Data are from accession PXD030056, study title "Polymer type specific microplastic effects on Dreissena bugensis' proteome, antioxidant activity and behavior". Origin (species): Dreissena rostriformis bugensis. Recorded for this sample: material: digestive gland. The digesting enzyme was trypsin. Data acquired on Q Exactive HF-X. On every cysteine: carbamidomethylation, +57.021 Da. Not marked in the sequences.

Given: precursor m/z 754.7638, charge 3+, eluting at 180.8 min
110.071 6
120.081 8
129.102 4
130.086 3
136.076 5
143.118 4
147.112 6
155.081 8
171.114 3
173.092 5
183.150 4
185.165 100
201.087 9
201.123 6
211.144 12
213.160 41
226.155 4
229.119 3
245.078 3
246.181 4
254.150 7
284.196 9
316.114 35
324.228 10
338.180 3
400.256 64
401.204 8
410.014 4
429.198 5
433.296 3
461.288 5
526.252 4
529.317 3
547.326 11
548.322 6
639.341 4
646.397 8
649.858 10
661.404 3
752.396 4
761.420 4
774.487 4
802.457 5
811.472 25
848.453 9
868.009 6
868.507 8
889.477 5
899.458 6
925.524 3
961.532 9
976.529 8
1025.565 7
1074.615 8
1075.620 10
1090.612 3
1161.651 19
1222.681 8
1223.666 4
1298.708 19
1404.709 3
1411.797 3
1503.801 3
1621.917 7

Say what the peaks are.
- 185.165: a2
- 400.256: y4
- 213.160: b2
- 316.114: AED internal
- 811.472: y15^2
- 1161.651: y11
- 1298.708: y12
- 211.144: IP internal
- 547.326: y5
- 1075.620: y10 13C
- 649.858: y12^2
- 324.228: IPL internal
- 848.453: y8
- 284.196: b3
- 961.532: y9
- 201.087: AE internal
- 1074.615: y10
- 646.397: y6
- 868.507: y16^2 13C
- 120.081: imm(F)
- 155.081: PG internal
- 1621.917: y15
- 1025.565: y19^2
- 254.150: PGV internal
- 110.071: imm(H)
- 868.009: y16^2
- 147.112: y1
- 548.322: PLLHS internal
- 201.123: SL internal
- 429.198: AEDI internal
- 461.288: PLLH internal
- 802.457: y15-18^2
- 173.092: AE-28 internal
- 246.181: y2
- 129.102: y1-18
- 183.150: IP-28 internal
- 761.420: y7
- 143.118: VA-28 internal
- 661.404: PLLHSL internal
- 171.114: VA internal
- 130.086: y1-17
- 1411.797: y13
- 245.078: ED internal
- 925.524: y17^2
- 229.119: DI internal
- 338.180: LHS internal

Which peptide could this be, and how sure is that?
{"LVAEDIPLLHSLLSDVFPGVK": "99%"}

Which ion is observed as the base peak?
m/z 185.165 is assigned as a2, that is, the first 2 residues (LV), charge 1+, minus CO.

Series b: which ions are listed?
b2 and b3.

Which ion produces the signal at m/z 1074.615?
Assignment for m/z 1074.615: y10, i.e. the last 10 residues (LLSDVFPGVK), charge 1+.